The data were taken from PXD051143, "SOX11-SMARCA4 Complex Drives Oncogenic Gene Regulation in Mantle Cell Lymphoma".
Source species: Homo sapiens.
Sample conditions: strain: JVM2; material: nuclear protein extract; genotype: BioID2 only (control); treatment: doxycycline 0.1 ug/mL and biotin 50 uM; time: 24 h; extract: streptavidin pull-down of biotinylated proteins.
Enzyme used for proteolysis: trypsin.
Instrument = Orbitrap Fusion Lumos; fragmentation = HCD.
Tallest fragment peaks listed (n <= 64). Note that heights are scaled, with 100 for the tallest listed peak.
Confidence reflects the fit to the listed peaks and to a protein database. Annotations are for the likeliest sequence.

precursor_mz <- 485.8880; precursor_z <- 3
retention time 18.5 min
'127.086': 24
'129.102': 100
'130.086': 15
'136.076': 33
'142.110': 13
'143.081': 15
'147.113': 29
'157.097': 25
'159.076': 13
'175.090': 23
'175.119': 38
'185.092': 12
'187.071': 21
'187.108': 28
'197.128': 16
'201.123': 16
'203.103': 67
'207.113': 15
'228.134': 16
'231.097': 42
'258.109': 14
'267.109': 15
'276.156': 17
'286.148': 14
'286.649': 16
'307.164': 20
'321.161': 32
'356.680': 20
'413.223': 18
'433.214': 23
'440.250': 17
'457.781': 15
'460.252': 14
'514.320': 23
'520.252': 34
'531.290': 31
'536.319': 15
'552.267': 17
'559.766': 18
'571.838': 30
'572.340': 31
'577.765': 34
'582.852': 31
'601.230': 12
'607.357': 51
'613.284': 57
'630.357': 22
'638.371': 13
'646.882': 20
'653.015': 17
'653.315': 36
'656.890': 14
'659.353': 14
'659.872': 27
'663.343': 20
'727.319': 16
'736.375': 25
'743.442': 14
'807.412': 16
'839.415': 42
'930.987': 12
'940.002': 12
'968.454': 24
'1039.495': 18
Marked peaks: y1+ at 147.113, y2+ at 276.156, y3++ at 203.103, y4+ at 552.267, y5+ at 653.315, y6+ at 839.415, y7+ at 968.454, y8+ at 1039.495, y8++ at 520.252, y9++ at 577.765, y10++ at 613.284, b2+ at 231.097, y1-H2O+ at 129.102, y1-NH3+ at 130.086, internal ADA at 258.109
ID: TEADAEK(+58.01)TFEEK (75%) / none of these (25%)
Precursor neutral mass: 1454.642 Da